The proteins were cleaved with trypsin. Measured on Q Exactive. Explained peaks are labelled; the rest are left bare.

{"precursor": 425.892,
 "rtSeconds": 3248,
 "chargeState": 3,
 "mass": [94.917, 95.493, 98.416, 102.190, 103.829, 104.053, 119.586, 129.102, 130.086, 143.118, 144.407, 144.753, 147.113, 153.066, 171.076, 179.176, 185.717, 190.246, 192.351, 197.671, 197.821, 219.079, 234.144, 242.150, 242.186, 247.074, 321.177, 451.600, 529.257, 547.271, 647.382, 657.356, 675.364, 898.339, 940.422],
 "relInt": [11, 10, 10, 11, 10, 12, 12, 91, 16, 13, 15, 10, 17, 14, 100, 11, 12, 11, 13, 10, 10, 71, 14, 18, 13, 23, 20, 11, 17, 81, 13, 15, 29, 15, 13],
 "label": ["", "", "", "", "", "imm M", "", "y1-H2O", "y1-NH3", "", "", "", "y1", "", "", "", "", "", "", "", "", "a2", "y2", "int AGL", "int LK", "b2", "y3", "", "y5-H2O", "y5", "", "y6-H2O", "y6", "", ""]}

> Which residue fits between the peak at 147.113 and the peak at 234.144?
The difference is 87.031, which corresponds to serine (S), residue mass 87.032.

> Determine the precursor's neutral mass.
First m/z − 1.00728, then × 3: 1274.654 Da.

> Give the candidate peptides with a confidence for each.
DMAGLLKPESSK, probability 99%

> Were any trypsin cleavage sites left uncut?
Count: 0.

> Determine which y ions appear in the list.
y1, y2, y3, y5 and y6.

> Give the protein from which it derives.
Pyruvate carboxylase (PC, A0A671YZ76), residues 749 to 760.

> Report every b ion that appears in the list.
b2.